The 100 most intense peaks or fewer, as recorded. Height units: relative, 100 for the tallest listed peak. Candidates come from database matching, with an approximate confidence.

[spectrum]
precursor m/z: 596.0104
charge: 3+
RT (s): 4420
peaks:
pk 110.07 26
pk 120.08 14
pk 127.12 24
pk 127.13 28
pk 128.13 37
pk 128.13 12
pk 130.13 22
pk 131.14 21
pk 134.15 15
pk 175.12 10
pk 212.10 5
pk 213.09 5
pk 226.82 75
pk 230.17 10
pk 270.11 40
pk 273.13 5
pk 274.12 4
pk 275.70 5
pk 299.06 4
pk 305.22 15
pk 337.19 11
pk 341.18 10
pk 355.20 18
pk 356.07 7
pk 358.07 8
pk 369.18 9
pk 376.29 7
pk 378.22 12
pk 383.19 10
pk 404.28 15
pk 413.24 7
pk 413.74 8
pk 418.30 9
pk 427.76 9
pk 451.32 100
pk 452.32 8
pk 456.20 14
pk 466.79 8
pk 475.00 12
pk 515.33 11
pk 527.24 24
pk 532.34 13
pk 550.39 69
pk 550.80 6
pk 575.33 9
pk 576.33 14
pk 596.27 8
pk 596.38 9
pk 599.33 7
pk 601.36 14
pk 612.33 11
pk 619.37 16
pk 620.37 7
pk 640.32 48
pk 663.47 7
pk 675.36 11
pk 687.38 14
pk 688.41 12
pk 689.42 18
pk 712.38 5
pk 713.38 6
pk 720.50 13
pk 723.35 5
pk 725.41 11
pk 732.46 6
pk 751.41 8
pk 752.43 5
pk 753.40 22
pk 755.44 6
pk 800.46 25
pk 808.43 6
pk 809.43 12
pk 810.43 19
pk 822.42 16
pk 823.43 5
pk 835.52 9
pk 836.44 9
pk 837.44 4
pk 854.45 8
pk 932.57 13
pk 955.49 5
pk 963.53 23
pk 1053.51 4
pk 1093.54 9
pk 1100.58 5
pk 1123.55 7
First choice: HGNFALLTPDGLVK(+304.21)
Chance of being right: 99%
Precursor mass error: -0.9 ppm
Intensity explained: 52%
Precursor neutral mass: 1785.009 Da
Assigned peaks: imm H = 110.07, imm F = 120.08, reporter ion = 127.12, reporter ion = 127.13, reporter ion = 128.13, reporter ion = 128.13, reporter ion = 130.13, reporter ion = 131.14, reporter ion = 134.15, PDG internal = 270.11, y2++ = 275.70, intact tag = 305.22, PDGL internal = 383.19, y1 = 451.32, y1 M+1 = 452.32, b4 = 456.20, y6++ = 466.79, b5 = 527.24, y2 = 550.39, a6 = 612.33, b6 = 640.32, y3 = 663.47, y4 = 720.50, a7 = 725.41, b7 = 753.40, y5 = 835.52, b8-H2O = 836.44, b8 = 854.45, y6 = 932.57, b11 = 1123.55

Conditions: Protein cleavage by trypsin. Spectrometer: Orbitrap Fusion Lumos.